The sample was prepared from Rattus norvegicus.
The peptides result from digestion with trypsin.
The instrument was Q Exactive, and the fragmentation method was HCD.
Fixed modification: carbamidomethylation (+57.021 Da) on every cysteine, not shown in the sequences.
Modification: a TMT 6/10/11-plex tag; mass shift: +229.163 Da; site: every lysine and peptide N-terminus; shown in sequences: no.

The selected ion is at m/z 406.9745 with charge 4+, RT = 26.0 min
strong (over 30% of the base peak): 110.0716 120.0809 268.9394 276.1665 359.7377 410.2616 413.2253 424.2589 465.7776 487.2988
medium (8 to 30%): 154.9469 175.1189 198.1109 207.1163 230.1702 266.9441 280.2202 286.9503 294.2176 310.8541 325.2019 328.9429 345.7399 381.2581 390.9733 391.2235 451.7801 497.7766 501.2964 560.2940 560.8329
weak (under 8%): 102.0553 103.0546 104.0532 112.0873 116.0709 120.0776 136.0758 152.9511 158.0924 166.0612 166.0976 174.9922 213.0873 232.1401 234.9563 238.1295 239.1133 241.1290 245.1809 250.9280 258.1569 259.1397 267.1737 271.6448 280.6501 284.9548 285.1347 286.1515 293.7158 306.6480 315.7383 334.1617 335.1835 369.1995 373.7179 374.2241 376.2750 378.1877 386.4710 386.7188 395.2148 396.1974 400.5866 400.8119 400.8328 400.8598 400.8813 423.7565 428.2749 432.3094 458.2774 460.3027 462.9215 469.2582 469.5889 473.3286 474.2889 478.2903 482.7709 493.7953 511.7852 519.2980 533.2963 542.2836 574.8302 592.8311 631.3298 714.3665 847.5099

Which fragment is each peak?
imm. E = 102.0553; imm. M = 104.0532; imm. H = 110.0716; imm. R-NH3 = 112.0873; imm. F = 120.0809; y1-NH3 = 158.0924; y1 = 175.1189; y3-H2O++ = 198.1109; y3++ = 207.1163; tag ion = 230.1702; internal HT = 239.1133; y2-H2O = 258.1569; y2-NH3 = 259.1397; y4-H2O++ = 271.6448; y2 = 276.1665; y4++ = 280.6501; internal FH = 285.1347; b1++ = 294.2176; b2++ = 359.7377; parent-CH4SO++++ = 390.9733; parent-CH4SO++++ iso1 = 391.2235; y3-H2O = 395.2148; y3-NH3 = 396.1974; y3 = 413.2253; b3++ = 424.2589; b4++ = 497.7766; b5++ = 533.2963; y4-H2O = 542.2836; y4 = 560.2940; y5 = 631.3298; y6-CH4SO = 714.3665; b3 = 847.5099

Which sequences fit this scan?
* KMEM[Oxidation]AFHTR, 0.99

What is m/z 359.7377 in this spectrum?
m/z 359.7377 is assigned as b2++, that is, the first 2 residues (KM), charge 2+.

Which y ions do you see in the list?
y1, y2, y3, y4 and y5.